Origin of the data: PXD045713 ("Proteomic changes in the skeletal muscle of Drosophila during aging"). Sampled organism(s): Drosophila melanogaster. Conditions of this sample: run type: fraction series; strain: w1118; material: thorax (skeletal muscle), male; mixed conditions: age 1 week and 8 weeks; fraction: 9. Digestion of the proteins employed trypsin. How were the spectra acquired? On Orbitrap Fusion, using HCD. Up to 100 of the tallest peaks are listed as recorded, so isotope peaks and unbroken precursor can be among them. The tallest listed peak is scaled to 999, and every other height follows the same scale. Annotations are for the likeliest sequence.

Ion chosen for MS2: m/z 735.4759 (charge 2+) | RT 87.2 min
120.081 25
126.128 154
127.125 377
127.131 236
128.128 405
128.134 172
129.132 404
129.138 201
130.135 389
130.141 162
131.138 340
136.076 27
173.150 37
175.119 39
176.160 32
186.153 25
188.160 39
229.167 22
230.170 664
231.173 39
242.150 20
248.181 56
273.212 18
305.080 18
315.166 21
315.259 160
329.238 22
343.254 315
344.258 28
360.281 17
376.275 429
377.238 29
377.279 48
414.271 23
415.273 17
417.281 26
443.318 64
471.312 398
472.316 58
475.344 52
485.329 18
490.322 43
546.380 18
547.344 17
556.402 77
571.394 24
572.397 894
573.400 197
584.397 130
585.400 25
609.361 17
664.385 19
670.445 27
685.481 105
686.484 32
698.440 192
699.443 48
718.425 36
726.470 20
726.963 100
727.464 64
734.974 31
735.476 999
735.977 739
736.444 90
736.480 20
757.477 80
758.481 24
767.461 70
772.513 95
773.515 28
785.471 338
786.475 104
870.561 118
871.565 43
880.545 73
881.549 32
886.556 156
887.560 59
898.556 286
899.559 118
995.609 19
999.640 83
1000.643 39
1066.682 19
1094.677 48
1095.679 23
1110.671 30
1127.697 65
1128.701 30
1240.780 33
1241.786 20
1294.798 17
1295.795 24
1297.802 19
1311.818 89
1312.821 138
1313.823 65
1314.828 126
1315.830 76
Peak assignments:
376.275 y1 +K[TMT6plex]
475.344 y2 +V
572.397 y3 +P
685.481 y4 +L
772.513 y5 +S
886.556 y6 +N
999.640 y7 +I
1127.697 y8 +Q
343.254 b1 +[TMT6plex]-L
471.312 b2 +Q
584.397 b3 +I
698.440 b4 +N
785.471 b5 +S
898.556 b6 +L
995.609 b7 +P
1094.677 b8 +V
1110.671 y8-NH3
767.461 b5-H2O
880.545 b6-H2O
315.259 a1
443.318 a2
556.402 a3
670.445 a4
757.477 a5
870.561 a6
1066.682 a8
726.470 p-H2O++
726.963 p-NH3++
735.476 p++
242.150 internal QI
315.166 internal INS
230.170 cleaved tag
126.128 tag reporter
127.125 tag reporter
127.131 tag reporter
128.128 tag reporter
128.134 tag reporter
129.132 tag reporter
129.138 tag reporter
130.135 tag reporter
130.141 tag reporter
131.138 tag reporter
231.173 cleaved tag M+1
344.258 b1 M+1
377.279 y1 M+1
472.316 b2 M+1
573.400 y3 M+1
585.400 b3 M+1
686.484 y4 M+1
699.443 b4 M+1
727.464 p-NH3++ M+1
735.977 p++ M+1
736.480 p++ M+2
758.481 a5 M+1
773.515 y5 M+1
786.475 b5 M+1
871.565 a6 M+1
881.549 b6-H2O M+1
887.560 y6 M+1
899.559 b6 M+1
1000.643 y7 M+1
1095.679 b8 M+1
1128.701 y8 M+1
Peptide candidates:
#1 [TMT6plex]-LQINSLPVK[TMT6plex] | 99%
Modified residues: a TMT 6/10/11-plex tag on the N-terminus and a TMT 6/10/11-plex tag on K9
Monoisotopic mass: 1468.9383 Da
Share of listed intensity explained: 89%
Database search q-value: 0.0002
Precursor neutral mass: 1468.937 Da